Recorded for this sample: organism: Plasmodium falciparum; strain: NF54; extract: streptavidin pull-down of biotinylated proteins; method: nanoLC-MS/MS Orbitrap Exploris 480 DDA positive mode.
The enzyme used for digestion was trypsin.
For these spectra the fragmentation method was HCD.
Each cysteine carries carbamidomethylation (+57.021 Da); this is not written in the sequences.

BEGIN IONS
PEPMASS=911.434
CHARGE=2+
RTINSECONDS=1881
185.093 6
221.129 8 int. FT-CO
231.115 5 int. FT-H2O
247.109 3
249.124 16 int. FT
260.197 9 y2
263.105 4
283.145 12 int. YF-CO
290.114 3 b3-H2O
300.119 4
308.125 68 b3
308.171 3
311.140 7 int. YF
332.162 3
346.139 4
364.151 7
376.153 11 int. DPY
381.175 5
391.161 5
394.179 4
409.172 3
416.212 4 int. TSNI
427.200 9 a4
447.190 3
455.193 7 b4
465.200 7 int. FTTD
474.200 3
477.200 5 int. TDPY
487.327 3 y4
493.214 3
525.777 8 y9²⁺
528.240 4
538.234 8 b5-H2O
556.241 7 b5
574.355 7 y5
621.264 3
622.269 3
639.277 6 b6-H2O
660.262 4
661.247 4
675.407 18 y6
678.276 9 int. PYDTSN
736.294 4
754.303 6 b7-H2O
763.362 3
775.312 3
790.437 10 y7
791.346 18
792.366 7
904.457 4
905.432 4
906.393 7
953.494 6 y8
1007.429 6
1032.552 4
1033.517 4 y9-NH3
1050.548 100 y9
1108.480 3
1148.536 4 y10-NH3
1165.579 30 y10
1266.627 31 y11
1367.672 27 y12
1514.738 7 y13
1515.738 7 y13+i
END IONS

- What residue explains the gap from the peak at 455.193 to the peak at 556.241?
  That is a gap of 101.048, so it matches threonine (T) (residue mass 101.048).

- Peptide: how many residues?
  Residue count: 16.

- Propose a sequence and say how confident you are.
  * SGYFTTDPYDTSNIIK (99%)

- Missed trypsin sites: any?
  No.